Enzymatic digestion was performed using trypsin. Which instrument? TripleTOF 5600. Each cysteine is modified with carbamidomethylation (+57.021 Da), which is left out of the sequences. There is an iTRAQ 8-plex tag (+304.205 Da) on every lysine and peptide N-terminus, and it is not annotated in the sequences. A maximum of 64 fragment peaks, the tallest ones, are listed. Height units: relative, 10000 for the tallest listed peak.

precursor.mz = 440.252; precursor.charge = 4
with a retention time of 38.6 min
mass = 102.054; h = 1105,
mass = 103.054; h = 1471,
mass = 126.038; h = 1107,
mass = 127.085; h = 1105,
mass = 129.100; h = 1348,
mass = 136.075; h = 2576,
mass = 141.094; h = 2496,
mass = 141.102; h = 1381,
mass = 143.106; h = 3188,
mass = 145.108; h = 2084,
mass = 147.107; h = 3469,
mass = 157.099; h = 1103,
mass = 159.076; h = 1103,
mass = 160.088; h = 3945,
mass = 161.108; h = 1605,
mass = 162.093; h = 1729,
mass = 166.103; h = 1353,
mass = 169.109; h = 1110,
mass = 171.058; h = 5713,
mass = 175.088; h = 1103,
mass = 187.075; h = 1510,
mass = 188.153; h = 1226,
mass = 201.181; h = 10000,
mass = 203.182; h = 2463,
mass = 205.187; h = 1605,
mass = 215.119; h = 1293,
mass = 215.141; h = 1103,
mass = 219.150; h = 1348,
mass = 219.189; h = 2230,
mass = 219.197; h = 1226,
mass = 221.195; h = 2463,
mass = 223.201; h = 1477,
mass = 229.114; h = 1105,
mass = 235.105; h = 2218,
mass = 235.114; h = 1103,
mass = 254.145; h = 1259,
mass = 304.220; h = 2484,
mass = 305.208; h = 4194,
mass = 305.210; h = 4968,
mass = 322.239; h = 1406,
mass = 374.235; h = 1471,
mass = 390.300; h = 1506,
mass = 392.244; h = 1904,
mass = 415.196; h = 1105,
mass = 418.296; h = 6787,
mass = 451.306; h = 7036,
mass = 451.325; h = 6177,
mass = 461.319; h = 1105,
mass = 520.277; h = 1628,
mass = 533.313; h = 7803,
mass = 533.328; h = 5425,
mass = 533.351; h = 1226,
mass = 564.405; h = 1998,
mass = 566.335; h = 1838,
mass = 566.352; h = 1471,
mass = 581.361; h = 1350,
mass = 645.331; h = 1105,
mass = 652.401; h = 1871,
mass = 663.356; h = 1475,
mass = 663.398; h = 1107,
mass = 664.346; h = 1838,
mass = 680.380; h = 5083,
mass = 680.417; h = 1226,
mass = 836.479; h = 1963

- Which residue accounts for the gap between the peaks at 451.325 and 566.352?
  The spacing comes out at 115.027. That corresponds to aspartate (D), residue mass 115.027.

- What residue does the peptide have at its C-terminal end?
  K, that is, lysine.

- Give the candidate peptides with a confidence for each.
  IDFVGELNDK
Confidence: 0.99

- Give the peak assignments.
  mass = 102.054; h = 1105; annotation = immonium E,
mass = 103.054; h = 1471; annotation = unknown,
mass = 126.038; h = 1107; annotation = unknown,
mass = 127.085; h = 1105; annotation = unknown,
mass = 129.100; h = 1348; annotation = unknown,
mass = 136.075; h = 2576; annotation = unknown,
mass = 141.094; h = 2496; annotation = unknown,
mass = 141.102; h = 1381; annotation = unknown,
mass = 143.106; h = 3188; annotation = unknown,
mass = 145.108; h = 2084; annotation = unknown,
mass = 147.107; h = 3469; annotation = unknown,
mass = 157.099; h = 1103; annotation = unknown,
mass = 159.076; h = 1103; annotation = unknown,
mass = 160.088; h = 3945; annotation = unknown,
mass = 161.108; h = 1605; annotation = unknown,
mass = 162.093; h = 1729; annotation = unknown,
mass = 166.103; h = 1353; annotation = unknown,
mass = 169.109; h = 1110; annotation = unknown,
mass = 171.058; h = 5713; annotation = unknown,
mass = 175.088; h = 1103; annotation = unknown,
mass = 187.075; h = 1510; annotation = unknown,
mass = 188.153; h = 1226; annotation = unknown,
mass = 201.181; h = 10000; annotation = unknown,
mass = 203.182; h = 2463; annotation = unknown,
mass = 205.187; h = 1605; annotation = unknown,
mass = 215.119; h = 1293; annotation = unknown,
mass = 215.141; h = 1103; annotation = unknown,
mass = 219.150; h = 1348; annotation = unknown,
mass = 219.189; h = 2230; annotation = unknown,
mass = 219.197; h = 1226; annotation = unknown,
mass = 221.195; h = 2463; annotation = unknown,
mass = 223.201; h = 1477; annotation = unknown,
mass = 229.114; h = 1105; annotation = unknown,
mass = 235.105; h = 2218; annotation = unknown,
mass = 235.114; h = 1103; annotation = unknown,
mass = 254.145; h = 1259; annotation = unknown,
mass = 304.220; h = 2484; annotation = unknown,
mass = 305.208; h = 4194; annotation = unknown,
mass = 305.210; h = 4968; annotation = unknown,
mass = 322.239; h = 1406; annotation = unknown,
mass = 374.235; h = 1471; annotation = unknown,
mass = 390.300; h = 1506; annotation = a1,
mass = 392.244; h = 1904; annotation = unknown,
mass = 415.196; h = 1105; annotation = unknown,
mass = 418.296; h = 6787; annotation = b1,
mass = 451.306; h = 7036; annotation = unknown,
mass = 451.325; h = 6177; annotation = y1,
mass = 461.319; h = 1105; annotation = unknown,
mass = 520.277; h = 1628; annotation = unknown,
mass = 533.313; h = 7803; annotation = unknown,
mass = 533.328; h = 5425; annotation = b2,
mass = 533.351; h = 1226; annotation = unknown,
mass = 564.405; h = 1998; annotation = unknown,
mass = 566.335; h = 1838; annotation = unknown,
mass = 566.352; h = 1471; annotation = y2,
mass = 581.361; h = 1350; annotation = unknown,
mass = 645.331; h = 1105; annotation = unknown,
mass = 652.401; h = 1871; annotation = a3,
mass = 663.356; h = 1475; annotation = y3-NH3,
mass = 663.398; h = 1107; annotation = unknown,
mass = 664.346; h = 1838; annotation = unknown,
mass = 680.380; h = 5083; annotation = b3,
mass = 680.417; h = 1226; annotation = unknown,
mass = 836.479; h = 1963; annotation = b5

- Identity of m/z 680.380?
  The ion observed at m/z 680.380 is b3. It represents the first 3 residues (IDF), charge 1+.

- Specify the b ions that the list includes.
  b1, b2, b3 and b5.

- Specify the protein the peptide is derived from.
  Puromycin-sensitive aminopeptidase (Npepps, Q11011), residues 147 to 156.